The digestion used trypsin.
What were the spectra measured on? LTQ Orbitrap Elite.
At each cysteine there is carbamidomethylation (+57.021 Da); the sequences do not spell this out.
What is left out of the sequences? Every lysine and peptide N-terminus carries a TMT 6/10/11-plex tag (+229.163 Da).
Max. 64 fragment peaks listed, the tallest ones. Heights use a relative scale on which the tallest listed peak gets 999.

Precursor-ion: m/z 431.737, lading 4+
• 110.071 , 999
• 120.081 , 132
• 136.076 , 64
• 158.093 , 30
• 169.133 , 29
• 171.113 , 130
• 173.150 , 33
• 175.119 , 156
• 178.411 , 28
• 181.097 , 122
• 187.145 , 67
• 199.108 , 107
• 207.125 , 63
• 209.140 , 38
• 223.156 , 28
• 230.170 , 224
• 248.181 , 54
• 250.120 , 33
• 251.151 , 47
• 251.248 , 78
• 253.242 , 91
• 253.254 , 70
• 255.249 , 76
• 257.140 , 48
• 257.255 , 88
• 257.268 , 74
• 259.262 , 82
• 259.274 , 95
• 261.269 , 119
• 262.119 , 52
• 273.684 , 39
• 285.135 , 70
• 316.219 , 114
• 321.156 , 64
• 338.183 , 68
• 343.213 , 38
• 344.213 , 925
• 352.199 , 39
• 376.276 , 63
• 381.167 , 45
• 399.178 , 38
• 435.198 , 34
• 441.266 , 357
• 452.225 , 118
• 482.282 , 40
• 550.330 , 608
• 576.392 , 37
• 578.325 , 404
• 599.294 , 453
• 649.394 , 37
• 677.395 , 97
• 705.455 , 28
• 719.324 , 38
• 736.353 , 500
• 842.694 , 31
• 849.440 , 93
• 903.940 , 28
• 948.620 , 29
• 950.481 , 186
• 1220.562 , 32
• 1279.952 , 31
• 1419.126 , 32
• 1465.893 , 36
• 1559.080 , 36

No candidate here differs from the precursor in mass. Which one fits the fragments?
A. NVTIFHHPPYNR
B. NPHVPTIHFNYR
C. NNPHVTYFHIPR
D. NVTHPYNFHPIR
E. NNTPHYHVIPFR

Chosen: B (NPHVPTIHFNYR).

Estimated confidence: firm, 99%
Assigned peaks: 110.071 (immonium H) | 344.213 (b1) | 550.330 (a3) | 736.353 (y5) | 599.294 (y4) | 578.325 (b3) | 441.266 (b2) | 230.170 (intact tag) | 950.481 (y7) | 175.119 (y1) | 120.081 (immonium F) | 171.113 (PT-CO internal) | 181.097 (PT-H2O internal) | 452.225 (y3) | 316.219 (a1) | 199.108 (PT internal) | 677.395 (b4) | 849.440 (y6) | 285.135 (HF internal) | 338.183 (y2) | 136.076 (immonium Y) | 321.156 (y2-NH3) | 262.119 (FN internal) | 257.140 (HF-CO internal) | 251.151 (IH internal) | 352.199 (TIH internal) | 719.324 (y5-NH3) | 399.178 (HFN internal) | 649.394 (a4) | 435.198 (y3-NH3) | 158.093 (y1-NH3) | 223.156 (IH-CO internal)